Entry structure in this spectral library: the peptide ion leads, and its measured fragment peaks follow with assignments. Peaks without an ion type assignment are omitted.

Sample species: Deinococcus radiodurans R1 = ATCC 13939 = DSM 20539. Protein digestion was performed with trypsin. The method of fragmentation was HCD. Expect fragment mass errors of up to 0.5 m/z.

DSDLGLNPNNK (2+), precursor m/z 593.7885
129.15 17 y1-18
130.15 22 y1-17
175.07 18 a2
185.18 48 b2-18
203.13 15 b2
300.09 56 b3-18
318.15 53 b3
375.29 13 y3
431.22 23 b4
472.28 100 y4
586.40 62 y5
587.28 29 y5 M+1
715.46 28 b7
756.55 98 y7
757.38 14 y7 M+1
869.63 15 y8
Confidence in the match: very strong

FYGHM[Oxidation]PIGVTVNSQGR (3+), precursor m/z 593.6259
214.28 13 y2-18
342.33 18 y3-18
447.41 34 y4
505.43 26 b4
561.37 100 y5
652.35 31 b5
660.49 40 y6
761.62 47 y7
917.74 47 y9
919.66 13 b8
1101.65 16 b10-18
1119.73 17 b10
Confidence in the match: very strong

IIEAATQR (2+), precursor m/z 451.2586
157.16 13 y1-18
175.13 11 y1
199.30 72 a2
209.22 3 b2-18
227.24 26 b2
286.16 6 y2-17
387.22 10 y3-17
475.29 15 y4
546.36 37 y5
547.41 6 y5 M+1
657.36 8 y6-18
675.51 100 y6
676.53 14 y6 M+1
Confidence in the match: very strong